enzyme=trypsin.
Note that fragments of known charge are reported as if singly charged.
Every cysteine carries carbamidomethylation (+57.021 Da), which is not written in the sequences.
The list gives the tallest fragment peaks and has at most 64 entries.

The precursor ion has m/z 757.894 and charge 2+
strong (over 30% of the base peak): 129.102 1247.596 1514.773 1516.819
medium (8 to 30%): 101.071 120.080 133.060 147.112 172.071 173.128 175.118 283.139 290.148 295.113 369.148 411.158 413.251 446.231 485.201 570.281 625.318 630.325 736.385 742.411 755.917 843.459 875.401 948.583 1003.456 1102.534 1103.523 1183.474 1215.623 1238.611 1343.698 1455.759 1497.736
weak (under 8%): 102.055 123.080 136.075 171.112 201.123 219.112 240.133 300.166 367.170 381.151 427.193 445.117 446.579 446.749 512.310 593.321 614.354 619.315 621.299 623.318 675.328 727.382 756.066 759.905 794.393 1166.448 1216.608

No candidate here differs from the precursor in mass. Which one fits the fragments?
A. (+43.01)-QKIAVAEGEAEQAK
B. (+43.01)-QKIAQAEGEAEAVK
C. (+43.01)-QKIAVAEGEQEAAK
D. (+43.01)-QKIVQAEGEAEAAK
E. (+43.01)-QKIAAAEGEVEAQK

Select D ((+43.01)-QKIVQAEGEAEAAK).

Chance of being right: 90%
Marked peaks: 1514.773 prec | 129.102 y1-H2O | 1343.698 y13 | 1102.534 y11 | 1003.456 y10 | 413.251 b3 | 172.071 b1 | 875.401 y9 | 1215.623 y12 | 147.112 y1 | 283.139 b2-NH3 | 101.071 Q immonium | 512.310 b4 | 675.328 y7 | 300.166 b2 | 201.123 y2-NH3 | 102.055 E immonium